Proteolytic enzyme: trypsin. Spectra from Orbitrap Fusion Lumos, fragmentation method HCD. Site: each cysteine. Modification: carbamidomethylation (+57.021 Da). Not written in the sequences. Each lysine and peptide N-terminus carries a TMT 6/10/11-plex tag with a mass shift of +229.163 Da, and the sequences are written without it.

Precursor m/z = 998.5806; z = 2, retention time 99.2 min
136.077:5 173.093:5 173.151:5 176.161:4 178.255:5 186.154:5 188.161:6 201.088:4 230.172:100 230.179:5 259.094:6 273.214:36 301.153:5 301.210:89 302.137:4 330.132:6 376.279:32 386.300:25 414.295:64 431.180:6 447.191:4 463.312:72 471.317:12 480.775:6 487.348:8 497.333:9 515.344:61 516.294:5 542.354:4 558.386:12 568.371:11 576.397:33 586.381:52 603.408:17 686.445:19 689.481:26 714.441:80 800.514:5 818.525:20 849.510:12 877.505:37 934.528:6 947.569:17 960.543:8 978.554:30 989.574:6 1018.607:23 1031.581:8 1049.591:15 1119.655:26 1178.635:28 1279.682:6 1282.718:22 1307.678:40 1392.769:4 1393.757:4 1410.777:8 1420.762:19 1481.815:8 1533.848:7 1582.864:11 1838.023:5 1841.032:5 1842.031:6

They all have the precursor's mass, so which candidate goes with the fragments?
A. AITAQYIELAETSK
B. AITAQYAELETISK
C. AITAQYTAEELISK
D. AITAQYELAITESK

Answer: C

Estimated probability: 99%
Identified fragments: 376.279 is y1, 463.312 is y2, 576.397 is y3, 689.481 is y4, 818.525 is y5, 947.569 is y6, 1018.607 is y7, 1119.655 is y8, 1282.718 is y9, 1410.777 is y10, 1481.815 is y11, 1582.864 is y12, 301.210 is b1, 414.295 is b2, 515.344 is b3, 586.381 is b4, 714.441 is b5, 877.505 is b6, 978.554 is b7, 1049.591 is b8, 1178.635 is b9, 1307.678 is b10, 1420.762 is b11, 1533.848 is b12, 558.386 is y3-18, 800.514 is y5-18, 1392.769 is y10-18, 1393.757 is y10-17, 497.333 is b3-18, 568.371 is b4-18, 960.543 is b7-18, 1031.581 is b8-18, 273.214 is a1, 386.300 is a2, 487.348 is a3, 686.445 is a5, 849.510 is a6, 1279.682 is a10, 989.574 is prec-18(2+), 173.093 is int. TA, 201.088 is int. AE, 259.094 is int. EE, 301.153 is int. TAQ, 302.137 is int. TAE, 330.132 is int. AEE, 431.180 is int. TAEE, 136.077 is imm. Y, 230.172 is cleaved tag